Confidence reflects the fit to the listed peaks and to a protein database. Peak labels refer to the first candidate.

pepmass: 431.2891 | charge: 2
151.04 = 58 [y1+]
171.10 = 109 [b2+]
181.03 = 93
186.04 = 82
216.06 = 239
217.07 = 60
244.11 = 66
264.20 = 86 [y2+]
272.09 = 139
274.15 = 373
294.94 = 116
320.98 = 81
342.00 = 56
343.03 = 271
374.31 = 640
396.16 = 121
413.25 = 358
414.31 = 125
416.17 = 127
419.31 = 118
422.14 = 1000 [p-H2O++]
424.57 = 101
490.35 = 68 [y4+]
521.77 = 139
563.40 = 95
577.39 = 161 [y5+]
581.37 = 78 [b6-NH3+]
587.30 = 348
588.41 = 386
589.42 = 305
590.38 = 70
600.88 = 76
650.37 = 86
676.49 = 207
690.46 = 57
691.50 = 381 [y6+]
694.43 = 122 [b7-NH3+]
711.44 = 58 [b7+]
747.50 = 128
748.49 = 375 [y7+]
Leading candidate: LGNSLLLK[+4.0251]
Match confidence: secure
Other contenders: none close
Modified residues: a SILAC label on K8; Formula: C39H68[2H]4N10O11; Calculated mass: 860.5633 Da; Mass error: +0.4 ppm; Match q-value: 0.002; Protein match: Cleavage and polyadenylation specificity factor subunit 1 (CPSF1, Q10570); Location: 388-395; Species: Homo sapiens; Measured neutral mass: 860.564 Da

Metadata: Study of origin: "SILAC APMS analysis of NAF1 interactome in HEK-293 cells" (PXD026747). The biological source of the sample is Homo sapiens. Conditions of this sample: strain: Flp-In T-REx 293; material: cells; time: 3 h induction. Protease used: trypsin. These spectra were measured on LTQ Orbitrap Elite. Expect fragment mass errors of up to 0.5 m/z.